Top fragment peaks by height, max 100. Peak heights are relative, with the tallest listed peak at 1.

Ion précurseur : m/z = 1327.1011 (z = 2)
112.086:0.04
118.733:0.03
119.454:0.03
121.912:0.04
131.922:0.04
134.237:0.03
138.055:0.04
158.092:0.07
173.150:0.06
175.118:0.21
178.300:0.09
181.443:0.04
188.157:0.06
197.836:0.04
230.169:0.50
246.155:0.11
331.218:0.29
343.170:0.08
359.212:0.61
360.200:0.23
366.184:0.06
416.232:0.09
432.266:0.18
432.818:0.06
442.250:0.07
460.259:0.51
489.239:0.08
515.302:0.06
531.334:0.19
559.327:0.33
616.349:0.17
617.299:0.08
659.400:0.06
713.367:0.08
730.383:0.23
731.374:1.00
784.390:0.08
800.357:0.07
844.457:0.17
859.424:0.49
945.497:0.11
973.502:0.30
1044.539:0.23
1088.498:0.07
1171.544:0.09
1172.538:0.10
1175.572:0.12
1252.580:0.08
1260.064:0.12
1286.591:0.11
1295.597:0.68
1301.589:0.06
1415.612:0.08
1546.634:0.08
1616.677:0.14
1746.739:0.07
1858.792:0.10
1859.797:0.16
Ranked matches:
- (tmt)-ETVGDLEAMNEM(ox)NDELQENAR [0.85]
- (tmt)-ETVGDLEAM(ox)NEMNDELQENAR [0.10]
The fragments leave the site open.
Mods: a TMT 6/10/11-plex tag on the N-terminus and oxidation on M12
Formula: C103[13C]4H174N29[15N]O44S2
Calculated mass: 2652.1846 Da
Intensity explained: 68%
Bonds covered: 17 of 20
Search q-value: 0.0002
Neutral mass: 2652.188 Da
Order not fixed by the main ion series: N10-M12, N13-D14
Labelled peaks (first sequence): 112.086 -> imm. R-NH3; 158.092 -> y1-NH3; 175.118 -> y1; 230.169 -> tag ion; 246.155 -> y2; 331.218 -> a1; 343.170 -> y3-NH3; 359.212 -> b1; 360.200 -> y3; 432.266 -> a2; 442.250 -> b2-H2O; 460.259 -> b2; 489.239 -> y4; 531.334 -> a3; 559.327 -> b3; 616.349 -> b4; 617.299 -> y5; 713.367 -> b5-H2O; 730.383 -> y6; 731.374 -> b5; 844.457 -> b6; 859.424 -> y7; 973.502 -> b7; 1044.539 -> b8; 1088.498 -> y9; 1175.572 -> b9

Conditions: The study's record names Homo sapiens and Mus musculus. Recorded for this sample: method: TMT isobaric labelling, high pH reversed-phase fractionation, nanoLC-MS/MS DDA; fraction: fraction 3. Peptides were generated by digestion with trypsin. Frag. method: HCD.